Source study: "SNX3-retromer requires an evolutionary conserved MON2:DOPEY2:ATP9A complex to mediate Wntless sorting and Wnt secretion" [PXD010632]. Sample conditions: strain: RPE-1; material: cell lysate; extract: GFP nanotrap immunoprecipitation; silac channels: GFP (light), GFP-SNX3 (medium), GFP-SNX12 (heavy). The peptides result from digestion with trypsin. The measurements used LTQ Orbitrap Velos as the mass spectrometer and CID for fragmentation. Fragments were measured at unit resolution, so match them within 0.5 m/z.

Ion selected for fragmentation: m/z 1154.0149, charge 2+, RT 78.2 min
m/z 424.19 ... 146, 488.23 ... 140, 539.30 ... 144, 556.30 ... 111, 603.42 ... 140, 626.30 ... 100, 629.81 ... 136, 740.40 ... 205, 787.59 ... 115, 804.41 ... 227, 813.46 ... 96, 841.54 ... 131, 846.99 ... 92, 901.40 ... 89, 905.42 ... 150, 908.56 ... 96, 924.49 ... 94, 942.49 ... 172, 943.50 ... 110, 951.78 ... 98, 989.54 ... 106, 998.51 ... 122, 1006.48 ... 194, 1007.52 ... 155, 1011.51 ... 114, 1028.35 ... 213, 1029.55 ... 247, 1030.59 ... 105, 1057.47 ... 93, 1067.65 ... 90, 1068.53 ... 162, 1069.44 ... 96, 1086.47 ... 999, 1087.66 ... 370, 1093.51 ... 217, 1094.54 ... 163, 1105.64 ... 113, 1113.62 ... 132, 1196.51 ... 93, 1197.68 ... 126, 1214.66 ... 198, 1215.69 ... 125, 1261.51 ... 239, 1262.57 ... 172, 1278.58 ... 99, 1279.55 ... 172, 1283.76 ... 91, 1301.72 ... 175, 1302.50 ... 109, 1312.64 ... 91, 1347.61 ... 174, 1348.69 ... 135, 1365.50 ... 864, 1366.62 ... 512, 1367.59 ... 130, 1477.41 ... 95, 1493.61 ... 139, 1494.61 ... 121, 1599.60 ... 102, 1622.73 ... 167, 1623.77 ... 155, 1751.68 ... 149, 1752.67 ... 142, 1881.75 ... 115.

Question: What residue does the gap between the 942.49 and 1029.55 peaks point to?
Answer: Measured gap 87.06 versus residue mass 87.03: a match to serine (S).

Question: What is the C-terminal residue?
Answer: The residue is lysine (K).

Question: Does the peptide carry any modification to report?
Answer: Yes, list oxidation on M19 and a heavy SILAC label on K20.

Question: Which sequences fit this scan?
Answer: IAELEEEQSQGSTTNSDWM(+15.99)K(+8.01) 0.95

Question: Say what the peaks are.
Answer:
- 1365.50: y12
- 1366.62: y12 isotope
- 1029.55: b9
- 804.41: y6
- 1093.51: y9
- 1214.66: b11
- 1006.48: y8
- 1301.72: b12
- 1347.61: y12-H2O
- 942.49: b8
- 1622.73: y14
- 1094.54: y9 isotope
- 1007.52: y8 isotope
- 1623.77: y14 isotope
- 905.42: y7
- 1751.68: y15
- 1752.67: y15 isotope
- 488.23: y3
- 603.42: y4
- 1493.61: y13
- 1348.69: y12-H2O isotope
- 1215.69: b11 isotope
- 1494.61: y13 isotope
- 1011.51: b9-H2O
- 556.30: b5
- 943.50: b8 isotope
- 1030.59: b9 isotope
- 1278.58: y11
- 924.49: b8-H2O
- 1196.51: b11-H2O

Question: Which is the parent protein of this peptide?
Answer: Microtubule-associated protein 1B (MAP1B, P46821), residues 328 to 347.